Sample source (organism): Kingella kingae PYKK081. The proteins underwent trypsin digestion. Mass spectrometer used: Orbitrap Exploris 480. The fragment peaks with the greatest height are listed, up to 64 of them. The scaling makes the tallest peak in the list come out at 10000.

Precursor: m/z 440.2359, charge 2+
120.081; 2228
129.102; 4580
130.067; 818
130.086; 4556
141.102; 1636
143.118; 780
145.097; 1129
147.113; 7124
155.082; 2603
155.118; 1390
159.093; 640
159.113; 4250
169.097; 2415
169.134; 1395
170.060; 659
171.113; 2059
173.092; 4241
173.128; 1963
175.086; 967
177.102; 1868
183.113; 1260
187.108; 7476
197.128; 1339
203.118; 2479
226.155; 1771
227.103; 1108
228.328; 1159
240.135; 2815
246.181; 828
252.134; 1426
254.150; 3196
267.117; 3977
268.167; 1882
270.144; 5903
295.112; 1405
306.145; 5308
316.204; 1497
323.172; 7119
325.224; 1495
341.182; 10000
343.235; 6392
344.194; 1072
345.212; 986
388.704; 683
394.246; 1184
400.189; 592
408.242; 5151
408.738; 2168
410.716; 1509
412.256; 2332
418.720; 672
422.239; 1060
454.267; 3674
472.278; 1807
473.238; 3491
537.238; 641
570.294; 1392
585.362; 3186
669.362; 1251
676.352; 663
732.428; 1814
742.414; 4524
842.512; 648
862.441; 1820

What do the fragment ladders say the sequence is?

For precursor m/z 440.2359 and charge 2+: neutral mass 878.457 Da.

y ladder, starting at 19.018 for water plus a proton, read from the C-terminus:
y1 147.113: +128.095 = K
y2 246.181: +99.068 = V
y3 343.235: +97.054 = P
y4 472.278: +129.043 = E
y5 585.362: +113.084 = L/I
y6 732.428: +147.066 = F
Intact peptide (MH+) less the final y ion: 147.04 = M(+15.99)

The b series is read from the N-terminus and starts from a proton (1.007):
b2 295.112: +294.105 = possibly F + M(+15.99), or M + Y (order not shown)
b4 537.238: +242.126 = possibly E + L/I, or K + N (order not shown)
Difference between MH+ less water and the last b ion: 324.22 = residues not identified by this step

Calculated mass 878.457 Da; matched peptide M[Oxidation]FIEPVK. The mass differences alone cannot distinguish L from I.

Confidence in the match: high, 99%
Interpreted peaks: imm(F) = 120.081; y1-H2O = 129.102; y1-NH3 = 130.086; y1 = 147.113; y2 = 246.181; a2 = 267.117; b2 = 295.112; y3-H2O = 325.224; y3 = 343.235; b3-CH4SO = 344.194; y4-H2O = 454.267; y4 = 472.278; b4-CH4SO = 473.238; b4 = 537.238; b5-CH4SO = 570.294; y5 = 585.362; b6-CH4SO = 669.362; y6 = 732.428